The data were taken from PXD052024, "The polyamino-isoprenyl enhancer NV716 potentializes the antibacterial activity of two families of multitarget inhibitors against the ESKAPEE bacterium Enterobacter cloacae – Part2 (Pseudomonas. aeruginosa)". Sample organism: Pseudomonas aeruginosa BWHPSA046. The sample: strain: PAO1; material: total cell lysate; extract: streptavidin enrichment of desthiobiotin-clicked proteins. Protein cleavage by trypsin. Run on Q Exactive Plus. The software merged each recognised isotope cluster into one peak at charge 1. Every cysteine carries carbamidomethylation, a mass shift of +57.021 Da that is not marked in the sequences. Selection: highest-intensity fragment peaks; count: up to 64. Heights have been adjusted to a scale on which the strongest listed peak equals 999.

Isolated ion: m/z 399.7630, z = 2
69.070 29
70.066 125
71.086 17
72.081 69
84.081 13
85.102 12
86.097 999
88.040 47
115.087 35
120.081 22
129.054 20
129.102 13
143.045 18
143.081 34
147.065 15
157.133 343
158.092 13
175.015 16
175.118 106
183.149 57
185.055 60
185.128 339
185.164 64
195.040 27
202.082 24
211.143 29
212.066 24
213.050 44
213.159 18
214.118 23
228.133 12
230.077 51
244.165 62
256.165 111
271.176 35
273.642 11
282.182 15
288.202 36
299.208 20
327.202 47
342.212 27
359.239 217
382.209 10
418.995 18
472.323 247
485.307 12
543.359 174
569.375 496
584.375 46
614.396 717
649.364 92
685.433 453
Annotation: 175.118 y1; 288.202 y2; 359.239 y3; 472.323 y4; 543.359 y5; 614.396 y6; 685.433 y7; 185.128 b2; 256.165 b3; 327.202 b4; 158.092 y1-NH3; 271.176 y2-NH3; 342.212 y3-NH3; 157.133 a2; 299.208 a4; 115.087 internal AA-CO; 143.081 internal AA; 214.118 internal AAA; 86.097 Imm-L/I
Leading candidate: IAAALALR
Confidence: 99%
Other candidates: none found
Mods: none
Formula: C36H67N11O9
Calculated monoisotopic mass: 797.5123 Da
Cleavages seen: 7 of 7
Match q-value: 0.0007